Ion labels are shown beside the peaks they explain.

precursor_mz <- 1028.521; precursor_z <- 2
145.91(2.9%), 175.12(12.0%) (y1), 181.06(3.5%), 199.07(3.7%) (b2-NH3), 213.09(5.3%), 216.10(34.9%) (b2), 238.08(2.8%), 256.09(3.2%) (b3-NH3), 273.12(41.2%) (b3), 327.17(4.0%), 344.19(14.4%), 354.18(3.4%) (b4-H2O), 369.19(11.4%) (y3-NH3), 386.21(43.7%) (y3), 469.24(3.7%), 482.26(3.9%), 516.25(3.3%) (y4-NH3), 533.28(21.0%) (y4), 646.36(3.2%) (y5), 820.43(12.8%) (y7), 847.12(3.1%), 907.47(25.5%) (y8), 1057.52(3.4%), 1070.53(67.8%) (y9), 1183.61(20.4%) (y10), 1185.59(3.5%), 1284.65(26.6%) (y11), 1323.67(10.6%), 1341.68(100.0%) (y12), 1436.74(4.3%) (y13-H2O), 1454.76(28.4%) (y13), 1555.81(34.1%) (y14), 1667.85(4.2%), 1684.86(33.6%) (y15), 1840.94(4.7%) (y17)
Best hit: SQGVETLGTIYSSSLFPNR (0.99)
Modified residues: none; Calculated monoisotopic mass: 2055.0273 Da; Protein: Protoporphyrinogen oxidase (KK1_003887, A0A151SSA5); Location: 406-424; Stretches of unproven order: S1-Q2, P17-N18

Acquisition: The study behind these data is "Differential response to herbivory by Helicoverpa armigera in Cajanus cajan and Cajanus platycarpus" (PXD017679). The sample material stems from Cajanus cajan. Conditions of this sample: material: leaf. The proteins underwent trypsin digestion. MS/MS acquired on Q Exactive HF.